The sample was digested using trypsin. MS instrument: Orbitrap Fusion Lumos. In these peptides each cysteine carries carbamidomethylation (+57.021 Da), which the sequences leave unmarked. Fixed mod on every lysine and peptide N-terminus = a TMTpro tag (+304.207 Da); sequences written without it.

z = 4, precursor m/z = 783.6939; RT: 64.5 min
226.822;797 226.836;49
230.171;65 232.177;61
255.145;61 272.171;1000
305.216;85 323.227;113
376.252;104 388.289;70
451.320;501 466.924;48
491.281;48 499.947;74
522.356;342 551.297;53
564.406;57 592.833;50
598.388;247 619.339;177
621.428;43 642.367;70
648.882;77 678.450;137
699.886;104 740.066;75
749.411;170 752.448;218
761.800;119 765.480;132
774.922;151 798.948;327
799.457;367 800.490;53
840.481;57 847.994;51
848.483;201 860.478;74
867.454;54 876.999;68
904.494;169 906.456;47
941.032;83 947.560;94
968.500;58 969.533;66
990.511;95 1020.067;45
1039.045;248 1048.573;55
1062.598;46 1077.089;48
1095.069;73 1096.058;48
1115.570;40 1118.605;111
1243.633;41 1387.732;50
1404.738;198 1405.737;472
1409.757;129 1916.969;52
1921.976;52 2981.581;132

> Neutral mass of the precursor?
First m/z − 1.00728, then × 4: 3130.746 Da.

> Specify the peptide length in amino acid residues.
24 residues long.

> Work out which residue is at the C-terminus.
The residue is lysine (K).

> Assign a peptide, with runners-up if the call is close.
QM[Oxidation]DGKVDVVVGGAGTGGTLSGVAK
Probability: 99%

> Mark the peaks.
451.320: y1 | 799.457: b9²⁺+i | 522.356: y2 | 798.948: b9²⁺ | 848.483: b10²⁺ | 749.411: b8²⁺ | 678.450: y4 | 765.480: y5 | 1118.605: b18-H2O²⁺ | 699.886: b7²⁺ | 305.216: tag ion | 941.032: b13²⁺ | 642.367: b6²⁺ | 876.999: b11²⁺ | 969.533: b14²⁺ | 1048.573: b16²⁺ | 592.833: b5²⁺ | 1077.089: b17²⁺ | 1020.067: b15²⁺ | 621.428: y3
Probable second peptide in the scan: AQDFTTFK (2+), giving 598.388: y2 | 619.339: b3 | 800.490: y4 | 867.454: b5 | 968.500: b6 | 1115.570: b7